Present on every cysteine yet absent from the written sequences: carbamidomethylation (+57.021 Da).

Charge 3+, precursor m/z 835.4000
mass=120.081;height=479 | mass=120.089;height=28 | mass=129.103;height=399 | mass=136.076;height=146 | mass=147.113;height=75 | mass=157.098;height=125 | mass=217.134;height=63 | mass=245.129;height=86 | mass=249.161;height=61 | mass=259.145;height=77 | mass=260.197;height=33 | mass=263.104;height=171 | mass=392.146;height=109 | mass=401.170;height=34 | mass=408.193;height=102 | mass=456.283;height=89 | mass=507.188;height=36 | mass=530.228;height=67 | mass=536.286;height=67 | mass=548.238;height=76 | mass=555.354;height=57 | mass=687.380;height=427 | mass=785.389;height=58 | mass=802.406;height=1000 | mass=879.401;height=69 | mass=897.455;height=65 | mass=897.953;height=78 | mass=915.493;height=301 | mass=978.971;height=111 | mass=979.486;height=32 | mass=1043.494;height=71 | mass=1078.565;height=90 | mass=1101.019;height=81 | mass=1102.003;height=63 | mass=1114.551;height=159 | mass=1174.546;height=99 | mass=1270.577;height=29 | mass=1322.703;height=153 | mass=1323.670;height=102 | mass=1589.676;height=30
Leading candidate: GVFDEYNNDKPFYIN(deam)GQNQIK (confidence 98%)
Modified residues: deamidation on N15; Monoisotopic mass: 2503.1656 Da; Intensity explained: 82%; Cleavages seen: 11 of 20
Peak assignments:
147.113  y1
260.197  y2
687.380  y6
802.406  y7
915.493  y8
1078.565  y9
897.455  y15²⁺
978.971  y16²⁺
1043.494  y17²⁺
1101.019  y18²⁺
1174.546  y19²⁺
157.098  b2
548.238  b5
1589.676  b13
785.389  y7-NH3
530.228  b5-H2O
129.103  a2
217.134  int. PF-CO
245.129  int. PF
263.104  int. FD
392.146  int. FDE
408.193  int. PFY
507.188  int. YNND
536.286  int. KPFY
120.081  Imm-F
136.076  Imm-Y
897.953  y15²⁺ 13C

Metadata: Sample: Homo sapiens. The spectra were recorded with HCD fragmentation.